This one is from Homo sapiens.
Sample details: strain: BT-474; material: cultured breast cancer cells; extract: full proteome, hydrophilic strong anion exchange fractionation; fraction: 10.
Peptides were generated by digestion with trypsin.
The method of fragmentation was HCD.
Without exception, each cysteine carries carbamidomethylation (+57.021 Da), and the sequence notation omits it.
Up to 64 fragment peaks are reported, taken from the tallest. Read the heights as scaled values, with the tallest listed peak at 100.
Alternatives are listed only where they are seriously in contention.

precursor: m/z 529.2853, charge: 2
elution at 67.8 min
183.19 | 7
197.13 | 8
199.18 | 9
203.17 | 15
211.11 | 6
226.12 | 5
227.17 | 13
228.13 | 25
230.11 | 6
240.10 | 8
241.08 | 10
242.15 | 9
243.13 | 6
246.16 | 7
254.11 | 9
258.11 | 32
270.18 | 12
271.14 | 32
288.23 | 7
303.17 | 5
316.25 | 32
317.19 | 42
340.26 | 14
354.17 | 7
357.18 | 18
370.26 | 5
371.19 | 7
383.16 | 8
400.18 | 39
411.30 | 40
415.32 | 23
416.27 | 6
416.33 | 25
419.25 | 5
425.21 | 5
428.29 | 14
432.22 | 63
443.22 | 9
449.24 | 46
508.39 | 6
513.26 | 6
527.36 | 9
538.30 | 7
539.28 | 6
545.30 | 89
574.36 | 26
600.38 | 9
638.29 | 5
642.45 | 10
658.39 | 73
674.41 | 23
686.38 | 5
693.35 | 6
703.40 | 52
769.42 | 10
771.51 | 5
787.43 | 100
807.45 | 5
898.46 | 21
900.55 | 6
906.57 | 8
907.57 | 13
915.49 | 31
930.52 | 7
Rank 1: [Carbamyl]-VQELLDAAR
Confidence: near certain
Chemical formula: C44H76N14O16 | Precursor error: -0.3 ppm | Explained intensity: 55% | From protein: E3 ubiquitin-protein ligase LRSAM1 (LRSAM1, Q6UWE0) | Protein positions: 626-634 | Organism: Homo sapiens
Peaks accounted for: 199.18 internal LL-28, 227.17 internal LL, 230.11 internal QE-28, 240.10 internal QE-18, 246.16 y2, 254.11 b2-17, 258.11 internal QE, 271.14 b2, 317.19 y3, 371.19 internal QEL, 383.16 b3-17, 400.18 b3, 432.22 y4, 449.24 y8-18(2+), 513.26 b4, 545.30 y5, 658.39 y6, 769.42 y7-18, 787.43 y7, 898.46 y8-17, 915.49 y8